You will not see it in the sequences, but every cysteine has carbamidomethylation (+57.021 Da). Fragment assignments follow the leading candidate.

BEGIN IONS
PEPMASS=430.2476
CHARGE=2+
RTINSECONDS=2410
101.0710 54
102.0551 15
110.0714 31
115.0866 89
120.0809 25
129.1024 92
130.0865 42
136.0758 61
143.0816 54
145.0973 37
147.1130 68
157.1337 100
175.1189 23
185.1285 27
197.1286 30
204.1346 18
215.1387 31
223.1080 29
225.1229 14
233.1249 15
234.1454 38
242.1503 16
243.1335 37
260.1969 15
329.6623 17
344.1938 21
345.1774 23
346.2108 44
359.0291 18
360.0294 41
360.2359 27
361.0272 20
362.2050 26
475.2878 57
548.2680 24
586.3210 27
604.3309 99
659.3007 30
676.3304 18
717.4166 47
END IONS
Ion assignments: {"604.3309": "y5", "129.1024": "y1-H2O", "115.0866": "a2", "147.1130": "y1", "475.2878": "y4", "101.0710": "Q immonium", "143.0816": "b2", "717.4166": "y6", "130.0865": "y1-NH3", "234.1454": "y2", "586.3210": "y5-H2O", "362.2050": "y3", "345.1774": "y3-NH3", "344.1938": "y3-H2O", "102.0551": "E immonium"}
Suggested sequence: AAIEIQSK (confident)
Molecular formula: C37H66N10O13 | Theoretical neutral mass: 858.4811 Da | Explained intensity: 50% | Backbone bonds with an ion: 6 of 7 | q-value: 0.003 | Precursor neutral mass: 858.481 Da | Cleavage: one end was not made by the enzyme

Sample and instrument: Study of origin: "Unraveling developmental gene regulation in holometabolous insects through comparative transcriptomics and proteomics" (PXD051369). The origin of the sample is Bombyx mori. Conditions of this sample: material: whole animal; time: egg, freshly laid (white); stage: egg. The digestion used trypsin. Which instrument and fragmentation? Orbitrap Exploris 480 and HCD.